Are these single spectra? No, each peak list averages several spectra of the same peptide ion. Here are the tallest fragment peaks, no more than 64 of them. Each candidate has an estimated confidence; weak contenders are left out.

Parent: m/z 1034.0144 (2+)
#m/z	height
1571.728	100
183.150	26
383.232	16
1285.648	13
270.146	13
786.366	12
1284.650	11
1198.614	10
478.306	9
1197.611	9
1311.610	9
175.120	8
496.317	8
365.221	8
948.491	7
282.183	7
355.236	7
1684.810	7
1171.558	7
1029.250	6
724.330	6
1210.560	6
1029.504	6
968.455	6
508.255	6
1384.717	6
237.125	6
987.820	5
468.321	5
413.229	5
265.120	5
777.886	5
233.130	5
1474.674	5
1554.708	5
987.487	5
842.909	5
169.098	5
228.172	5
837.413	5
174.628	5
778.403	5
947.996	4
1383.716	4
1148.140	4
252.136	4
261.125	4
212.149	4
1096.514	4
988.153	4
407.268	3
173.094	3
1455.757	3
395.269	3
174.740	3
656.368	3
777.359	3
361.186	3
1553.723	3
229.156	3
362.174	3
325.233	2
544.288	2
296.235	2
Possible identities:
1. TAPLLPYTNQMLSEFGER (99%)
Modified residues: none
Formula: C92H143N23O29S
Theoretical neutral mass: 2066.0143 Da
Matched intensity: 63%
Annotated peaks: 175.120 [y1], 361.186 [y3], 508.255 [y4], 724.330 [y6], 837.413 [y7], 968.455 [y8], 1096.514 [y9], 1210.560 [y10], 1311.610 [y11], 1474.674 [y12], 1571.728 [y13], 786.366 [y13²⁺], 1684.810 [y14], 842.909 [y14²⁺], 173.094 [b2], 270.146 [b3], 383.232 [b4], 496.317 [b5], 1553.723 [y13-H2O], 1554.708 [y13-NH3], 777.359 [y13-H2O²⁺], 252.136 [b3-H2O], 365.221 [b4-H2O], 478.306 [b5-H2O], 355.236 [a4], 468.321 [a5], 169.098 [int. AP], 233.130 [int. PY-CO], 237.125 [int. YT-CO], 261.125 [int. PY], 265.120 [int. YT], 282.183 [int. APL], 362.174 [int. PYT], 395.269 [int. APLL]

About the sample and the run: The analysed material came from Escherichia coli. MS2 fragmentation method: HCD.